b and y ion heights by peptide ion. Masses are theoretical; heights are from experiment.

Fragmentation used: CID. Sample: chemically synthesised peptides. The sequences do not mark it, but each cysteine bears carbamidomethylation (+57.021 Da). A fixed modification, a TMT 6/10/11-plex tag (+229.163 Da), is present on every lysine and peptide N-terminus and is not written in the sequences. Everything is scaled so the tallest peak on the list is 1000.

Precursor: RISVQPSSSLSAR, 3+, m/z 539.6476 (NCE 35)
[175.119] 120 y1
[193.639] 40 b1 2+
[246.156] 20 y2
[250.181] 20 b2 2+
[293.697] 100 b3 2+
[333.188] 80 y3
[343.232] 130 b4 2+
[386.271] 30 b1
[402.714] 300 y8 2+
[407.261] 950 b5 2+
[446.272] 110 y4
[455.787] 140 b6 2+
[466.743] 50 y9 2+
[499.355] 270 b2
[516.278] 10 y10 2+
[533.304] 400 y5
[542.819] 30 b8 2+
[559.794] 30 y11 2+
[586.387] 250 b3
[616.336] 20 y12 2+
[620.336] 340 y6
[642.877] 170 b10 2+
[685.456] 150 b4
[686.393] 510 b11 2+
[707.368] 290 y7
[721.912] 300 b12 2+
[804.421] 1000 y8
[813.514] 260 b5
[932.480] 40 y9
[997.599] 10 b7
[1031.548] 30 y10
[1118.580] 10 y11

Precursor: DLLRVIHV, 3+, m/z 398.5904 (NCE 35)
[118.086] 20 y1
[255.145] 40 y2
[345.197] 180 b1
[364.237] 60 b4 2+
[368.229] 10 y3
[413.771] 70 b5 2+
[425.287] 210 y7 2+
[458.281] 30 b2
[467.298] 10 y4
[470.313] 550 b6 2+
[538.843] 1000 b7 2+

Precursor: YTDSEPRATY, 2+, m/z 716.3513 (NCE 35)
[393.234] 40 b1
[494.281] 20 b2
[539.772] 80 b7 2+
[575.291] 20 b8 2+
[607.320] 1000 y5
[609.308] 700 b3
[625.814] 40 b9 2+
[696.340] 60 b4
[823.394] 590 y7
[825.383] 870 b5
[938.421] 30 y8
[1039.469] 70 y9

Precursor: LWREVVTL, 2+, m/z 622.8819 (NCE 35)
[233.150] 70 y2
[343.254] 150 b1
[407.742] 200 b4 2+
[457.276] 180 b5 2+
[506.811] 390 b6 2+
[529.334] 50 b2
[557.335] 1000 b7 2+
[560.329] 10 y5
[685.435] 20 b3
[716.430] 30 y6
[814.477] 30 b4
[902.509] 170 y7
[913.546] 80 b5
[1012.614] 140 b6
[1113.662] 20 b7